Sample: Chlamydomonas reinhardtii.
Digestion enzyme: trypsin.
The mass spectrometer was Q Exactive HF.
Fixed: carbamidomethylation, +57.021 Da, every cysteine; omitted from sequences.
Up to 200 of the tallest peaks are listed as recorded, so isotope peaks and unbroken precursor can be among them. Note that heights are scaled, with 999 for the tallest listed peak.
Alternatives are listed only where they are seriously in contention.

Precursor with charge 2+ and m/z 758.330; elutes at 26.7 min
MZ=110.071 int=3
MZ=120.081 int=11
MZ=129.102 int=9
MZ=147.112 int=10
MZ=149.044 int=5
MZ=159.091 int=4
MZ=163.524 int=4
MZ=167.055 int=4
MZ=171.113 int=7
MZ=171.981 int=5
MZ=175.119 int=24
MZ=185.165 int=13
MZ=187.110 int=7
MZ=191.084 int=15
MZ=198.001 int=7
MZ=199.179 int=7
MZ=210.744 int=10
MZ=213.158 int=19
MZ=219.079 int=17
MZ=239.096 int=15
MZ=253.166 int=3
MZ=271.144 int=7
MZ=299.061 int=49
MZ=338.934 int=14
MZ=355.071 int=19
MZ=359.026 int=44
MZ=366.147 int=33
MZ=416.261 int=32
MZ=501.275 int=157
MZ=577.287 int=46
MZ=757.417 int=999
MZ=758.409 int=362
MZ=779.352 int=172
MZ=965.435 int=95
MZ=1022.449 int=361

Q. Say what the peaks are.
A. 175.119 y1, 577.287 y5, 779.352 y7, 965.435 y8, 1022.449 y9, 219.079 b2, 366.147 b3, 191.084 a2, 120.081 imm. F, 159.091 imm. W

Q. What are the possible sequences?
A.
1. M(ox)AFQGWSDSEVSR, probability 99%